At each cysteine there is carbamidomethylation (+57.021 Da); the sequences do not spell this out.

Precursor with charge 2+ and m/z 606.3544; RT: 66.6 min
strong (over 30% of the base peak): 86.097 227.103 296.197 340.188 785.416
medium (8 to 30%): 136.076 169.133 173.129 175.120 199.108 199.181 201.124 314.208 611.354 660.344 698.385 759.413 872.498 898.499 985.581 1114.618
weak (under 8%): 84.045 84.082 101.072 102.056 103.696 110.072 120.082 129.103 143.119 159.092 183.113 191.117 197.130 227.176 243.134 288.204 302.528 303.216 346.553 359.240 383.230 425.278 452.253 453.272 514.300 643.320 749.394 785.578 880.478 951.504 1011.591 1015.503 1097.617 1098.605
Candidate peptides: {"LSILSSPPELR": "99%"}
PTMs: none
Theoretical neutral mass: 1210.6921 Da
Share of listed intensity explained: 73%
Bonds covered: 8 of 10
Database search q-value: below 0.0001
Neutral mass: 1210.694 Da
Assigned peaks:
imm E-H2O 84.05
imm L/I 86.10
imm E 102.06
a2 173.13
y1 175.12
b2-H2O 183.11
int. PE-CO 199.11
int. IL-CO 199.18
b2 201.12
int. PE 227.10
int. IL 227.18
int. EL 243.13
y2 288.20
b3-H2O 296.20
b3 314.21
int. PEL 340.19
y4 514.30
y5 611.35
y6 698.39
y7 785.42
y8 898.50
y9 1011.59

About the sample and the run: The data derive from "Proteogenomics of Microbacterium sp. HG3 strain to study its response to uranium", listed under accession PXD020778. Sample: Microbacterium sp. Recorded for this sample: strain: HG3. Proteins were proteolysed with trypsin. Spectrometer: Q Exactive HF.